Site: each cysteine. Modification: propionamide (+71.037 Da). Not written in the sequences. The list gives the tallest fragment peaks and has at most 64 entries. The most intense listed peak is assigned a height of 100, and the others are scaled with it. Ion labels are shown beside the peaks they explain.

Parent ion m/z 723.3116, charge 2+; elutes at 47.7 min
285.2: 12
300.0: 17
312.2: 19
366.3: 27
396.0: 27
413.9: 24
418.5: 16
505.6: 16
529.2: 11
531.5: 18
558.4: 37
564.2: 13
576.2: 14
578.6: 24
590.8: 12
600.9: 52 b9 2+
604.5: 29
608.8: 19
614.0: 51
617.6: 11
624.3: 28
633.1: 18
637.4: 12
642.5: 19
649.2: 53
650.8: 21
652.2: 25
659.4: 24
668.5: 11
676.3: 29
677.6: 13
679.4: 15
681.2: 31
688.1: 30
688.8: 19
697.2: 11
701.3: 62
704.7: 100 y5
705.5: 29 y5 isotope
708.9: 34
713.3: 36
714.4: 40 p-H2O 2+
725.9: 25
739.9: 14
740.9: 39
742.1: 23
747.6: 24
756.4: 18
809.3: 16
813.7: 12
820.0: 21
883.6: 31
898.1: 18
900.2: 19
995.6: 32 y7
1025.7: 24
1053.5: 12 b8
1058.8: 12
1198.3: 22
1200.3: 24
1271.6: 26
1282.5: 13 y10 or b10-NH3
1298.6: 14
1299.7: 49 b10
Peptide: YGDDYQCHFVK
P(correct): 0.98
Mods: only the fixed ones
Calculated monoisotopic mass: 1444.6082 Da
Species: Desulfovibrio falkowii
Stretches of unproven order: Y1-D4, Y5-Q6, C7-H8

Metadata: Organism(s): Desulfovibrio falkowii. Sample conditions: strain: G11 (DSM 7057); material: cells; medium: heterotrophic (acetate/H2/CO2/sulphate); time: late exponential phase. Proteins were digested with trypsin. The mass spectrometer used was LTQ Orbitrap, with CID as the fragmentation method. Fragments were measured at unit resolution, so match them within 0.5 m/z.